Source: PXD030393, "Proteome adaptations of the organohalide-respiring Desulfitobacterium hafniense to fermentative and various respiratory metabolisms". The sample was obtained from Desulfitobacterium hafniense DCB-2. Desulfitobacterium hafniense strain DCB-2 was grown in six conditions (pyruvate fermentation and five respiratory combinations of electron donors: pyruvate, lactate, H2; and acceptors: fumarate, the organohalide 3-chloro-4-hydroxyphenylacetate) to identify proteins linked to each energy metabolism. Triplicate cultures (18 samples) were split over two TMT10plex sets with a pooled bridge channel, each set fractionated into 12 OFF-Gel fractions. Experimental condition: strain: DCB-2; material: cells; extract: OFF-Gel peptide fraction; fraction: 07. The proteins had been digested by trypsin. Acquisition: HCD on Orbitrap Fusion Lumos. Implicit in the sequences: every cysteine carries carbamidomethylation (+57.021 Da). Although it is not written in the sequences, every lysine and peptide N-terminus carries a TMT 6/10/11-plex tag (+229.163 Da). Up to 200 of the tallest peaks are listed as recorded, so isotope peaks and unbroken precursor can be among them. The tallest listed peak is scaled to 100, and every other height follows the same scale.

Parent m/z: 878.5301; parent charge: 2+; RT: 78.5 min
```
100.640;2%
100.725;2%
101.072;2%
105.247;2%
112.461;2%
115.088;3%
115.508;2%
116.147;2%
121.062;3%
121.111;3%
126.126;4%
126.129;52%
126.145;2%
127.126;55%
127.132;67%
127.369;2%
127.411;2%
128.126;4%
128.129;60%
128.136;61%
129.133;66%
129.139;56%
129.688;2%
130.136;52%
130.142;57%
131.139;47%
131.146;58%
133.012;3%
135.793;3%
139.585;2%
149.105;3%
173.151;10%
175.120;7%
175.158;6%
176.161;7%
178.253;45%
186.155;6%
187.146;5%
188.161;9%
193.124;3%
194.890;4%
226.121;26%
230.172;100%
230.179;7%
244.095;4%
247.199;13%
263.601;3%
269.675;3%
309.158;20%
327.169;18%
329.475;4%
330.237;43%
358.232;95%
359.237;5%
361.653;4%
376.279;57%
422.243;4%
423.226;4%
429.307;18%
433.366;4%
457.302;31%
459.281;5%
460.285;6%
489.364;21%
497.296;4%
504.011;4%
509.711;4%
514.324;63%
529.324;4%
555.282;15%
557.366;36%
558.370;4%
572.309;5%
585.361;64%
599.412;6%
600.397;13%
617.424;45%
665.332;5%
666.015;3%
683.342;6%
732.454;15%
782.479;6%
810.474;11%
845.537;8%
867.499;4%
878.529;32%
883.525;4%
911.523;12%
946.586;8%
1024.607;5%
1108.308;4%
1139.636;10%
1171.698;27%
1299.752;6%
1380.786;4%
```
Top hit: QVGAPQTIDQIK
Confidence: 99%
Other contenders: nothing close
Modified residues: only the fixed ones
Elemental formula: C72[13C]8H136N18[15N]2O23
Theoretical neutral mass: 1755.0296 Da
Matched intensity: 86%
Cleavages seen: 10 of 11
Species: Desulfitobacterium hafniense
Observed mass: 1755.046 Da
Residues whose order the peaks leave open: P5-Q6
Fragment ions: 101.072 is imm Q | 126.126 is reporter | 126.129 is reporter | 127.126 is reporter | 127.132 is reporter | 128.126 is reporter | 128.129 is reporter | 128.136 is reporter | 129.133 is reporter | 129.139 is reporter | 130.136 is reporter | 130.142 is reporter | 131.139 is reporter | 131.146 is reporter | 226.121 is internal-PQ | 230.172 is intact tag | 244.095 is internal-DQ | 309.158 is internal-PQT-H2O | 327.169 is internal-PQT | 330.237 is a1 | 358.232 is b1 | 359.237 is b1 iso1 | 376.279 is y1 | 429.307 is a2 | 457.302 is b2 | 489.364 is y2 | 497.296 is b3-NH3 | 514.324 is b3 | 555.282 is internal-PQTID | 557.366 is a4 | 558.370 is a4 iso1 | 585.361 is b4 | 599.412 is y3-H2O | 600.397 is y3-NH3 | 617.424 is y3 | 683.342 is internal-PQTIDQ | 732.454 is y4 | 782.479 is a6 | 810.474 is b6 | 845.537 is y5 | 878.529 is prec(2+) | 883.525 is a7 | 911.523 is b7 | 946.586 is y6 | 1024.607 is b8 | 1139.636 is b9 | 1171.698 is y8 | 1299.752 is y10 | 1380.786 is b11